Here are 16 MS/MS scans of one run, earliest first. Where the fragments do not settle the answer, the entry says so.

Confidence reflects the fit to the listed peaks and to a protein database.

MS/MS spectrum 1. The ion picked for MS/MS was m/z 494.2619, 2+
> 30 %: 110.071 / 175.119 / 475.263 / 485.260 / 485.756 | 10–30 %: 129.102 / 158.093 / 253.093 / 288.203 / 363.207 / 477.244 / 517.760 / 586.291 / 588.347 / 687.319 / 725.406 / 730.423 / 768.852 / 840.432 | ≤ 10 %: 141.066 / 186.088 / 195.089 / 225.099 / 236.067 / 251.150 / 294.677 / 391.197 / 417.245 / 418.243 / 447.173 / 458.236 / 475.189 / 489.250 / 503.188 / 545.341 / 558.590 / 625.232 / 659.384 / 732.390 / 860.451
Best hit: QEANKEIR
Confidence in the match: fairly confident
Could also be: none
PTMs: none
Cleavages seen: 6 of 7
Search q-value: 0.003
Order taken from the database: Q1-E2
Interpreted peaks: y1-NH3 (158.09) | y1 (175.12) | y2 (288.20) | y3 (417.25) | p-H2O++ (485.26) | p-NH3++ (485.76) | y4 (545.34) | y5 (659.38) | y6 (730.42)
Looks chimeric with: NADHYSDHGHDHIGKDR/4 at m/z 494.22, with b2 (186.09) | y3 (418.24) | y4 (475.26) | y5 (588.35) | y6 (725.41) | y7 (840.43)

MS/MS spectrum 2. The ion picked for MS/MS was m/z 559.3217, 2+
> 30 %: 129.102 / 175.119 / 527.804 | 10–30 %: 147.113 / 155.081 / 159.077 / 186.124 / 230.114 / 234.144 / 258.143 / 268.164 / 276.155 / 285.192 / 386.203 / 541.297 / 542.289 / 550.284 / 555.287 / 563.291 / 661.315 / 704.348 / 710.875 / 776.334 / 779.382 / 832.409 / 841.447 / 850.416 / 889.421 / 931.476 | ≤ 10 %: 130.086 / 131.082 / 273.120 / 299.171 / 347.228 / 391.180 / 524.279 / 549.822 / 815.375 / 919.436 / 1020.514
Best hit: no confident match
Some peaks fit a peptide that may have been co-isolated: GKVQEAIDEK/2 at m/z 558.80, with y1 (147.11) | b2 (186.12) | y2 (276.16) | b3 (285.19) | y3 (391.18) | y6 (704.35) | y7 (832.41) | b8 (841.45) | y8 (931.48)

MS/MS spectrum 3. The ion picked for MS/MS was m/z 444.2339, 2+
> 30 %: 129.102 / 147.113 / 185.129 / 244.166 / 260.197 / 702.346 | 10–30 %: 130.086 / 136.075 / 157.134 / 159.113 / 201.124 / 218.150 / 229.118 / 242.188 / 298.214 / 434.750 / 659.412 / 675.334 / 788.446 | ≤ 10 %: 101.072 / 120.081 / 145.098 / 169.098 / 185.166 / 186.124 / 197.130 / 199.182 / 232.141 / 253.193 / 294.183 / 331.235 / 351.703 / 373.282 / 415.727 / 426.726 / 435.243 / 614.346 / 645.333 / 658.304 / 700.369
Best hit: GKGSYTFK
Confidence in the match: fairly confident
Could also be: none
PTMs: none
Cleavages seen: 5 of 7
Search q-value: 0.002
Order taken from the database: S4-T6
Interpreted peaks: F immonium (120.08) | y1-H2O (129.10) | y1-NH3 (130.09) | Y immonium (136.08) | y1 (147.11) | b2-NH3 (169.10) | b2 (186.12) | y2 (294.18) | y7++ (415.73) | y5 (645.33) | y6 (702.35)

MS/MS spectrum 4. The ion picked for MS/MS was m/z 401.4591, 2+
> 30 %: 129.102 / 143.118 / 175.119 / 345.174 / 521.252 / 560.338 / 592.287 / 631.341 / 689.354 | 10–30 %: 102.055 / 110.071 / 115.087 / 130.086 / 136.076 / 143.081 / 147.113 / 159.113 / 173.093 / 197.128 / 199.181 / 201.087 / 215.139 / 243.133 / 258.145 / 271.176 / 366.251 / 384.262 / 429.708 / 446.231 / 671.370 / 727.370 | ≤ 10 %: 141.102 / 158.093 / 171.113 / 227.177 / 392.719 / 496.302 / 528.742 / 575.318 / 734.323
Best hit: no confident match

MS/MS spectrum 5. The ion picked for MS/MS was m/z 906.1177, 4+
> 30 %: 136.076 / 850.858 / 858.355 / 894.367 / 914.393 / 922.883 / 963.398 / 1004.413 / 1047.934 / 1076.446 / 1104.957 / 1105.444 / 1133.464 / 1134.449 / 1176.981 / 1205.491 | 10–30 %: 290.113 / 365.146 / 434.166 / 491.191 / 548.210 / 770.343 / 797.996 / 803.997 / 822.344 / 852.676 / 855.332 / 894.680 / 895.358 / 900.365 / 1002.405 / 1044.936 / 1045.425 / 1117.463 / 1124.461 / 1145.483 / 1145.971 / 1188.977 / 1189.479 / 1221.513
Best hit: no peptide assigned

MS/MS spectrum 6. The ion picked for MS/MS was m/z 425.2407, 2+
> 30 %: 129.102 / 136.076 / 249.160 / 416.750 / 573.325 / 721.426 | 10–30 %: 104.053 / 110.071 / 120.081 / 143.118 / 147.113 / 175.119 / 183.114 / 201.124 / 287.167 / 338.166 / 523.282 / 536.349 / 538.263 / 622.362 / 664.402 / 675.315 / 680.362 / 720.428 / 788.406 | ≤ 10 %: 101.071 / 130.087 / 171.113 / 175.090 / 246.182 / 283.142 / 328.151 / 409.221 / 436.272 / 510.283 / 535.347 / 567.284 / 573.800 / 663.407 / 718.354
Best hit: LYPETVK
Confidence in the match: doubtful
Could also be: none
Interpreted peaks: y1-H2O (129.10) | y1-NH3 (130.09) | Y immonium (136.08) | y1 (147.11) | y2 (246.18) | a2 (249.16) | y5++ (287.17) | internal PET (328.15) | y5 (573.33)

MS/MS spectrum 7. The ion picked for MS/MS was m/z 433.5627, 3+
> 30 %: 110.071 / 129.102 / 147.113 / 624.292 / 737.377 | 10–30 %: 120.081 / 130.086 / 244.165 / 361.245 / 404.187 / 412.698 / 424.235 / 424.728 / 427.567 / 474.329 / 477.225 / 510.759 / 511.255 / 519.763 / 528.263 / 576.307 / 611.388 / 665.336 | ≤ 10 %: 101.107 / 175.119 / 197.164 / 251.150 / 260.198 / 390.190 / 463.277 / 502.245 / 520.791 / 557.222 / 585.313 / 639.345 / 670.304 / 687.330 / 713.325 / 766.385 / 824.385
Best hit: HLEDAFVKDPK
Confidence in the match: tentative
Could also be: none
Interpreted peaks: K immonium (101.11) | H immonium (110.07) | F immonium (120.08) | y1-H2O (129.10) | y1-NH3 (130.09) | y1 (147.11) | y2 (244.17) | b2 (251.15) | b9++ (528.26) | b6 (713.33)

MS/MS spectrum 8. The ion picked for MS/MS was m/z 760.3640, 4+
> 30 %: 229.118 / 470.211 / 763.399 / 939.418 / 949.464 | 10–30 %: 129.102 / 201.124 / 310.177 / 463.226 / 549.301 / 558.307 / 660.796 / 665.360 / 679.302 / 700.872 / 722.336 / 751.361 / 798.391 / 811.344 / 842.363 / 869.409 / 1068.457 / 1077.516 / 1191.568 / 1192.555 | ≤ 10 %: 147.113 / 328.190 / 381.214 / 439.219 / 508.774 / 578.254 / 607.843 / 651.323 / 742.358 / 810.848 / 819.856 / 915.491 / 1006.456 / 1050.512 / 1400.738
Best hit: unknown

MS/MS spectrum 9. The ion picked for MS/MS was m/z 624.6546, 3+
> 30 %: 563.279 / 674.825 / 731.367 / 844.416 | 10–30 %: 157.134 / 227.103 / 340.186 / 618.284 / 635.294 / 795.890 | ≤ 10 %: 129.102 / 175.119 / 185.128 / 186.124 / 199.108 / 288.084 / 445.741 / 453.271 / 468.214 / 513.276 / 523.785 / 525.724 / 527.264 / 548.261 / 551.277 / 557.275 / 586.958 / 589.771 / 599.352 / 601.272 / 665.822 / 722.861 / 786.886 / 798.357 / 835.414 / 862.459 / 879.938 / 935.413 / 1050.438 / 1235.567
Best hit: no peptide assigned

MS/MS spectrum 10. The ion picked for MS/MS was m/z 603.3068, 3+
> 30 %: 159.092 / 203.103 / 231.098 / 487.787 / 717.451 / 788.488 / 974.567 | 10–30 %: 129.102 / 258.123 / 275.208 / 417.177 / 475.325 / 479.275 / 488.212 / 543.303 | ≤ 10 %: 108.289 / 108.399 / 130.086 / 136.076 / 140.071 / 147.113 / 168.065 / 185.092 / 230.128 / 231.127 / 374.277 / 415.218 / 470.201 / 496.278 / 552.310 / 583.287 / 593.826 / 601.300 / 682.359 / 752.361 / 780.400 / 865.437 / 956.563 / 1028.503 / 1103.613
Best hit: KHSENALYLSQNFEK
Confidence in the match: leaning
Could also be: none
Interpreted peaks: y1-H2O (129.10) | y1-NH3 (130.09) | Y immonium (136.08) | y1 (147.11) | y6 (752.36) | b7 (780.40) | y7 (865.44) | y8 (1028.50)
Looks chimeric with: TEWAIETVKK/2 at m/z 602.83, with b2 (231.10) | y2 (275.21) | y3 (374.28) | b3 (417.18) | y4 (475.33) | b4 (488.21) | b5 (601.30) | y6 (717.45) | y7 (788.49) | y8 (974.57) | y9 (1103.61)

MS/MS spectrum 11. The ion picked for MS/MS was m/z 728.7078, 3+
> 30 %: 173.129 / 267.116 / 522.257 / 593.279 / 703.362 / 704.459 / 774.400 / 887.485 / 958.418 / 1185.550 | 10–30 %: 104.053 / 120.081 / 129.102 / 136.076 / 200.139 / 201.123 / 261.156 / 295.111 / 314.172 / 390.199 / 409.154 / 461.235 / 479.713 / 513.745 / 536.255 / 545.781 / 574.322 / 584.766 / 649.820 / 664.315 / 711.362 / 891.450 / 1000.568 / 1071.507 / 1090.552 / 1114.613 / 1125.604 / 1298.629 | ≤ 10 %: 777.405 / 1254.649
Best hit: no peptide assigned

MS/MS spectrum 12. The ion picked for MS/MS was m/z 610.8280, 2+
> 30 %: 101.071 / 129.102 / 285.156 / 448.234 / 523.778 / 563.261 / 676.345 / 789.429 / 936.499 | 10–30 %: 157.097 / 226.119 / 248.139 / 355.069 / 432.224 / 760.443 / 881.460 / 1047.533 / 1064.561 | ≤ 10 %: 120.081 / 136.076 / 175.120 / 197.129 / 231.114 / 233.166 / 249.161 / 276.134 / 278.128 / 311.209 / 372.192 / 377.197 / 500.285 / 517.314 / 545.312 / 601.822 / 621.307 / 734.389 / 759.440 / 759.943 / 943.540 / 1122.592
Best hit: unknown

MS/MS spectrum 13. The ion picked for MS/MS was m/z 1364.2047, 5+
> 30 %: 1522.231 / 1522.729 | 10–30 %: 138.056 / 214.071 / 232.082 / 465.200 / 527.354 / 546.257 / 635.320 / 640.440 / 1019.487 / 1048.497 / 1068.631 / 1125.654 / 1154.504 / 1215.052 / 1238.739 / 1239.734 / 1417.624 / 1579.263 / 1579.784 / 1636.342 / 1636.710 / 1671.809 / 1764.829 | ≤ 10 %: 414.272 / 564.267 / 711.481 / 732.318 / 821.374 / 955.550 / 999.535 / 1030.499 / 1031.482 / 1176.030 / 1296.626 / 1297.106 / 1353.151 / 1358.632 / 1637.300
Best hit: no confident match

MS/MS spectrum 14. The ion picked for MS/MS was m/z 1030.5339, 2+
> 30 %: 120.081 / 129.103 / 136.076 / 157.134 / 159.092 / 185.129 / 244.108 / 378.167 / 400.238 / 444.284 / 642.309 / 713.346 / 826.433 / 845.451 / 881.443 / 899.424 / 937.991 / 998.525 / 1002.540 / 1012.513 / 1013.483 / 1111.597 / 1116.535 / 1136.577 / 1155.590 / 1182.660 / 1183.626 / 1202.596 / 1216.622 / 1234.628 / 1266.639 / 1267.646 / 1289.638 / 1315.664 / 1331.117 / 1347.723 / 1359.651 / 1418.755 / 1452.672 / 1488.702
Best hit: not identified

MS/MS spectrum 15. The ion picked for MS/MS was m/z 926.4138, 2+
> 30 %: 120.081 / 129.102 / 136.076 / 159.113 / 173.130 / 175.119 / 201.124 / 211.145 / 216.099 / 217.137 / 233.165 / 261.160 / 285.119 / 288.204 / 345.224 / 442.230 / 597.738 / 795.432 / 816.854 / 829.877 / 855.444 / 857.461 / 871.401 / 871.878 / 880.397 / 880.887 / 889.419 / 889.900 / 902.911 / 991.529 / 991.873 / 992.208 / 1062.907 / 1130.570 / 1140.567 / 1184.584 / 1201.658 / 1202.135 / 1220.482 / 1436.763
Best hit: unassigned

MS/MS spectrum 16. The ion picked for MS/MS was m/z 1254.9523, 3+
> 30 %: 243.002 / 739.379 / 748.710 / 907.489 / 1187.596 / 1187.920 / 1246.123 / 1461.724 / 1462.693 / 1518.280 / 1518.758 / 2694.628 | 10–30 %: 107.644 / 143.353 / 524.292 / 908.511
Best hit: none found

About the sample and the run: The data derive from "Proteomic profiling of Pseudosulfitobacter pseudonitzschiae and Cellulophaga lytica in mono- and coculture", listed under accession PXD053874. The study's record names Cellulophaga lytica and Pseudosulfitobacter pseudonitzschiae. The sample: material: cells from agar colonies; medium: RMAR agar (1.2% agar). The enzyme used for digestion was trypsin. Measured on Orbitrap Exploris 480 (HCD).